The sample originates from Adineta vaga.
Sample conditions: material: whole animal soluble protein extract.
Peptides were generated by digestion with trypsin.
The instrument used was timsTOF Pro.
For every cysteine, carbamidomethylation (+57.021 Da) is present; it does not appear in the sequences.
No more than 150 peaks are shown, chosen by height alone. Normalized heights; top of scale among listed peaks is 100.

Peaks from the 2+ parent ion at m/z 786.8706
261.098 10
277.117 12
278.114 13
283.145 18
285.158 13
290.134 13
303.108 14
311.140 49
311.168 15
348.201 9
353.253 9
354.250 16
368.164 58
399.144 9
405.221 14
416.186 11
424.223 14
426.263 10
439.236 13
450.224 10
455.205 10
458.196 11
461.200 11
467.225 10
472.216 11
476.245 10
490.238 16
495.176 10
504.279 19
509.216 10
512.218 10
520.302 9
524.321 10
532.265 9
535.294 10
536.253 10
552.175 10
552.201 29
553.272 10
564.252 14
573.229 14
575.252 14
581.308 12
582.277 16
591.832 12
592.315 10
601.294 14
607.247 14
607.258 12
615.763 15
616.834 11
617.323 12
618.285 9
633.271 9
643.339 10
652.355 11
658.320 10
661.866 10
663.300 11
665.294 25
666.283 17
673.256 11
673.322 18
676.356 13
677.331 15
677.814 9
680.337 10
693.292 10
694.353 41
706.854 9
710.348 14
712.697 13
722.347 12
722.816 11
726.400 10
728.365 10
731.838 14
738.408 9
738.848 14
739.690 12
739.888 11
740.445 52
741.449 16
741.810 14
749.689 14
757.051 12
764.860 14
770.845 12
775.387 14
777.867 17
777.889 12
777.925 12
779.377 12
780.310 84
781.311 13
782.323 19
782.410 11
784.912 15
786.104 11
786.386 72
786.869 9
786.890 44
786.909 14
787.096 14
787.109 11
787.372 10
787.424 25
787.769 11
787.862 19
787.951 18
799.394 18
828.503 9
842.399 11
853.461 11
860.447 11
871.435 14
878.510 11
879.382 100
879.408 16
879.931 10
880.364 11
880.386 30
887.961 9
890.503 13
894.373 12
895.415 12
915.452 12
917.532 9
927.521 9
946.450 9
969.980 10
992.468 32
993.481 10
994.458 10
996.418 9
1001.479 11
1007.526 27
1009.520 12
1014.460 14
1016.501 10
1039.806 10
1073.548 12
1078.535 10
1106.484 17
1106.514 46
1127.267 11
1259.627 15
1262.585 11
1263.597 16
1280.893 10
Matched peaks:
495.18 y3 +CCR
552.20 y4 +G
665.29 y5 +L
780.31 y6 +D
879.38 y7 +V
992.47 y8 +I
1106.51 y9 +N
1262.59 y11 +GV
311.14 b2 +YF
368.16 b3 +G
467.23 b4 +V
694.35 b6 +NI
564.25 b5-NH3
676.36 b6-H2O
677.33 b6-NH3
283.15 a2
439.24 a4
777.87 parent-H2O++
786.87 parent++
781.31 y6 iso1
1263.60 y11 iso1
First choice: YFGVNIVDLGCCR
Confidence in the match: almost certain, 99%
PTMs: only the fixed ones
Calculated monoisotopic mass: 1571.7225 Da
Precursor error: +2.7 ppm
Explained intensity: 27%
Precursor neutral mass: 1571.727 Da
Order taken from the database: Y1-F2, C11-R13